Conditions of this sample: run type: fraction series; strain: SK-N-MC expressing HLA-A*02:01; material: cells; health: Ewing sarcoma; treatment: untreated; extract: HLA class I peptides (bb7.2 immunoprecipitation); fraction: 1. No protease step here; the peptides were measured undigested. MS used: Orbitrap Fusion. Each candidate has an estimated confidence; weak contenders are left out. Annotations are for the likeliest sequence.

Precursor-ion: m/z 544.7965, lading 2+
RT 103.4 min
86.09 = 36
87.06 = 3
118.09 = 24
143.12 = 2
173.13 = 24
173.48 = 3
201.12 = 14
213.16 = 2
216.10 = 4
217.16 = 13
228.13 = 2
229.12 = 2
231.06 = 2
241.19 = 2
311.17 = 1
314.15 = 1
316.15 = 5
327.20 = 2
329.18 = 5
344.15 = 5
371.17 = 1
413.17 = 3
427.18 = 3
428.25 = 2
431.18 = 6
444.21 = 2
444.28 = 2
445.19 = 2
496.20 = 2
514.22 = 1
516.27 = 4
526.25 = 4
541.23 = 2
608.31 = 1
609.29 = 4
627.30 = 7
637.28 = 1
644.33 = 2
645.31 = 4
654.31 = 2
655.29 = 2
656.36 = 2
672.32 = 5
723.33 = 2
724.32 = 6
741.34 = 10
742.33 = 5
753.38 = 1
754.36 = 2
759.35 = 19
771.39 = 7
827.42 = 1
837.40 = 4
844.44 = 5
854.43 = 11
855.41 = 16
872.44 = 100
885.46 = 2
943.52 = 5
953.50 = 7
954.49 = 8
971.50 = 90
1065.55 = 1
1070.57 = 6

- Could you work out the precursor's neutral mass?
  Neutral mass: 1087.578 Da; formula: (m/z − 1.00728) × 2.

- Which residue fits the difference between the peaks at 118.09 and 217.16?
  The step is 99.07; valine (V) has residue mass 99.07 and matches it.

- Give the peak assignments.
  y1: 118.09
y2: 217.16
y4: 444.28
b2: 201.12
b3: 316.15
b4: 431.18
b6: 645.31
b7: 759.35
b8: 872.44
b9: 971.50
b4-H2O: 413.17
b5-H2O: 526.25
b6-H2O: 627.30
b7-H2O: 741.34
b7-NH3: 742.33
b8-H2O: 854.43
b8-NH3: 855.41
b9-H2O: 953.50
b9-NH3: 954.49
a2: 173.13
a8: 844.44
int(LV): 213.16
int(TN): 216.10
int(NL): 228.13
int(LD): 229.12
int(DD): 231.06
int(LTN-H2O): 311.17
int(NLV): 327.20
int(LTN): 329.18
int(LDD): 344.15
int(TNLV): 428.25
int(DLTN): 444.21
int(DDLT): 445.19
imm. L/I: 86.09
imm. N: 87.06

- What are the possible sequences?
  SLDDLTNLVV (99%)